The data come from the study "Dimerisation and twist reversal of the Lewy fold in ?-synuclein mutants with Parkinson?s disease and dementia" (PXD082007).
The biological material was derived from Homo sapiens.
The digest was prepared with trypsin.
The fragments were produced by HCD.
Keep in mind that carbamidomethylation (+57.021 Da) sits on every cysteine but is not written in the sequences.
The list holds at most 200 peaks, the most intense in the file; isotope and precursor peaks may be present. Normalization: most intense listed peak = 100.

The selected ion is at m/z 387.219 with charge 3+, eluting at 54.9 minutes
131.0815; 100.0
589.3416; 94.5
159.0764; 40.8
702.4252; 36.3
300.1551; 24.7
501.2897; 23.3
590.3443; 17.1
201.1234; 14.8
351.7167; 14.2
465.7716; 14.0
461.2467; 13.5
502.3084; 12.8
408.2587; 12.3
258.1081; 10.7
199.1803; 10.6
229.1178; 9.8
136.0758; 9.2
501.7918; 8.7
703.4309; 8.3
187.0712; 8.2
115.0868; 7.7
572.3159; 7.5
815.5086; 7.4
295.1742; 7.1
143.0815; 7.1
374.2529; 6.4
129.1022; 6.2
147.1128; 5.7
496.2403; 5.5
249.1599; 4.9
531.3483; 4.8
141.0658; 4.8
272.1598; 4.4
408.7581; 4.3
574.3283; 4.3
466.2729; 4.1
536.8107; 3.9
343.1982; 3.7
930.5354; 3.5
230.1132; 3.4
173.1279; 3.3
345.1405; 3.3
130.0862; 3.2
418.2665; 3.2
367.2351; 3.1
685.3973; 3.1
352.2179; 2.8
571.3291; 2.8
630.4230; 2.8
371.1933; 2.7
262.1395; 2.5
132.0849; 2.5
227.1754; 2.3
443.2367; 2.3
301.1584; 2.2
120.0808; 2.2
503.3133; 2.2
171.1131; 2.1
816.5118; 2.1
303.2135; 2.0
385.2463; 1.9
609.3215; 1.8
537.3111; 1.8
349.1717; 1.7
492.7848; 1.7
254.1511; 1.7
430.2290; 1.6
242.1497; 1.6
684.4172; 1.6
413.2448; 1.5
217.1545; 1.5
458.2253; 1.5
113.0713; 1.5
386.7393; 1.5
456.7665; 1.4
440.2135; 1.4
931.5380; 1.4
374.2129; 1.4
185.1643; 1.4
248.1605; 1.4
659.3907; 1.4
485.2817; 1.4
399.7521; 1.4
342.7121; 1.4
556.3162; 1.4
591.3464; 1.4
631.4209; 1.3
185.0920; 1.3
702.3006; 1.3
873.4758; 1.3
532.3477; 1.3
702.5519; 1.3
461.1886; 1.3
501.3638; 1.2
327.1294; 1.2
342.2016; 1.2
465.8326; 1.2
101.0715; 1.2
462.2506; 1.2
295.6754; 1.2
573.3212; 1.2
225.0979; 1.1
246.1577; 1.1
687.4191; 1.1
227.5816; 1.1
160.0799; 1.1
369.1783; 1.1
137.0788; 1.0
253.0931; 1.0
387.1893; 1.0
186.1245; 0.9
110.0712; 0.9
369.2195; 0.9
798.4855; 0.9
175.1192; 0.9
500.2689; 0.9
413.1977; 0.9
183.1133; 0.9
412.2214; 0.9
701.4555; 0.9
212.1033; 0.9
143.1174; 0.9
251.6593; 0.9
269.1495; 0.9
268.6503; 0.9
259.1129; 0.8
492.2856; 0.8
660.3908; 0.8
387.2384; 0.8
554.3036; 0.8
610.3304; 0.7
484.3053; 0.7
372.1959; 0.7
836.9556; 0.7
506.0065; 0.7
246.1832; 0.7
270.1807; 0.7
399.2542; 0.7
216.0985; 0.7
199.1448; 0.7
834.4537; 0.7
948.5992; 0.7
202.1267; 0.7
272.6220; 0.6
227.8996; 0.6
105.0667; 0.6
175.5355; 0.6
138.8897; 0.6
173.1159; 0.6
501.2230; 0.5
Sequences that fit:
1. SAADLISQARK, probability 99%
Molecular formula: C48H86N16O17
Monoisotopic mass: 1158.6357 Da
Intensity explained: 82%
Bond coverage: 10 of 10
Protein's organism: Homo sapiens
Stretches of unproven order: none
Assignments: y(1)+ (147.1128), y(2)+ (303.2135), y(3)+ (374.2529), y(4)+ (502.3084), y(4)++ (251.6593), y(5)+ (589.3416), y(5)++ (295.1742), y(6)+ (702.4252), y(6)++ (351.7167), y(7)+ (815.5086), y(7)++ (408.2587), y(8)+ (930.5354), y(8)++ (465.7716), y(9)++ (501.2897), y(10)++ (536.8107), b(2)+ (159.0764), b(3)+ (230.1132), b(4)+ (345.1405), b(5)+ (458.2253), y(1)-H2O+ (129.1022), y(1)-NH3+ (130.0862), y(4)-NH3+ (485.2817), y(5)-H2O+ (571.3291), y(5)-NH3+ (572.3159), y(6)-H2O+ (684.4172), y(6)-NH3+ (685.3973), y(6)-H2O++ (342.7121), y(7)-NH3+ (798.4855), y(7)-H2O++ (399.2542), y(8)-H2O++ (456.7665), y(9)-H2O++ (492.2856), b(2)-H2O+ (141.0658), b(3)-H2O+ (212.1033), b(4)-H2O+ (327.1294), b(5)-H2O+ (440.2135), a(2)+ (131.0815), a(5)+ (430.2290), int AA-CO (115.0868), int AA (143.0815), int IS-CO (173.1279), int IS-H2O (183.1133), int AD (187.0712), int LI-CO (199.1803), int IS (201.1234), int SQ (216.0985), int LI (227.1754), int DL (229.1178), int AAD (258.1081), int ADL (300.1551), int DLI (342.2016), int AADL (371.1933), int SQAR (443.2367), imm Q (101.0715), a(2)+ M+1 (132.0849), b(2)+ M+1 (160.0799), int IS M+1 (202.1267), int AAD M+1 (259.1129), y(5)++ M+1 (295.6754), int ADL M+1 (301.1584), y(6)++ M+1 (352.2179), int AADL M+1 (372.1959), y(7)++ M+1 (408.7581), y(8)++ M+1 (466.2729), y(9)++ M+1 (501.7918), y(4)+ M+1 (503.3133), y(10)++ M+1 (537.3111), y(5)-NH3+ M+1 (573.3212), y(5)+ M+1 (590.3443), y(5)+ M+2 (591.3464), y(6)+ M+1 (703.4309), y(7)+ M+1 (816.5118), y(8)+ M+1 (931.5380)